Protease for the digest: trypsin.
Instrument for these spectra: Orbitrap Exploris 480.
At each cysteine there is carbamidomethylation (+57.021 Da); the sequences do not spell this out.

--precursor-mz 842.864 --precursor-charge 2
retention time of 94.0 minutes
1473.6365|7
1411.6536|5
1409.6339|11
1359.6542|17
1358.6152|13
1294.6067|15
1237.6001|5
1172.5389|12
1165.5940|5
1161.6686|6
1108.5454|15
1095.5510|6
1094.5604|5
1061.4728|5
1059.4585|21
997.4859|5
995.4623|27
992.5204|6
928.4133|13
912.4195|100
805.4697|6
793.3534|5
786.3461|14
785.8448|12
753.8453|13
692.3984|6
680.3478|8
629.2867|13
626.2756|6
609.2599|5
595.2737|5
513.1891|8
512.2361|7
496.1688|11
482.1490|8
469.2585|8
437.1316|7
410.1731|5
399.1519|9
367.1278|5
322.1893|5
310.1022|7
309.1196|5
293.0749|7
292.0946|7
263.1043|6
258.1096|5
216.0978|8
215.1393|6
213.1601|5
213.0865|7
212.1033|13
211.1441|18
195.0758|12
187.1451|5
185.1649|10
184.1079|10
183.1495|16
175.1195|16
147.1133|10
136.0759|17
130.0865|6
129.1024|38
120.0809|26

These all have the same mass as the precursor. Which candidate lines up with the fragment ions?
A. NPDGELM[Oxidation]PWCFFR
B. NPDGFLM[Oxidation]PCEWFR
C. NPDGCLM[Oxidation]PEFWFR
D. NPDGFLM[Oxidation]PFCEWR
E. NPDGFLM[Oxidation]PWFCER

The answer is A. Matched fragment ions of the b and y series: 13 for A, 6 for B, 6 for C, 5 for D and 5 for E.

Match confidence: 0.99
Peak identities:
120.0809: imm(F)
175.1195: y1
184.1079: a2
195.0758: b2-NH3
212.1033: b2
213.0865: internal PD
309.1196: b3-H2O
310.1022: b3-NH3
322.1893: y2
367.1278: b4-NH3
399.1519: internal PDGE
469.2585: y3
496.1688: b5-NH3
512.2361: internal PDGEL
513.1891: b5
609.2599: b6-NH3
626.2756: b6
629.2867: y4
753.8453: y12-CH4SO++
785.8448: y12++
786.3461: y12++ iso1
912.4195: y6
995.4623: y7-CH4SO
1059.4585: y7
1108.5454: y8-CH4SO
1172.5389: y8
1294.6067: y10-CH4SO
1358.6152: y10
1409.6339: y11-CH4SO
1473.6365: y11